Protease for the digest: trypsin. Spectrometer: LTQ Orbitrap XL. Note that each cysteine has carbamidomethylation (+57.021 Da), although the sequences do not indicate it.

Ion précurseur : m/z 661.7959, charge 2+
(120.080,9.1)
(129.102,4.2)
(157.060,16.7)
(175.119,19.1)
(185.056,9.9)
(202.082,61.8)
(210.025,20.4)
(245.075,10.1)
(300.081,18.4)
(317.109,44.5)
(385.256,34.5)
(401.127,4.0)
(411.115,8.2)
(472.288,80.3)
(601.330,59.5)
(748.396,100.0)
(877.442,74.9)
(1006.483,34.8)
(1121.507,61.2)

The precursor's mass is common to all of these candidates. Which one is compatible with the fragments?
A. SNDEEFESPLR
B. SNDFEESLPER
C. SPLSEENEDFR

SNDEEFESPLR, choice A. How many b and y ions does each candidate match? 10 for A, 6 for B and 1 for C.

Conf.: 99%
Ion assignments:
y6	748.396
y4	472.288
y7	877.442
b2	202.082
y9	1121.507
y5	601.330
b3	317.109
y8	1006.483
y3	385.256
y1	175.119
b3-NH3	300.081
internal DE	245.075
b2-NH3	185.056
imm F	120.080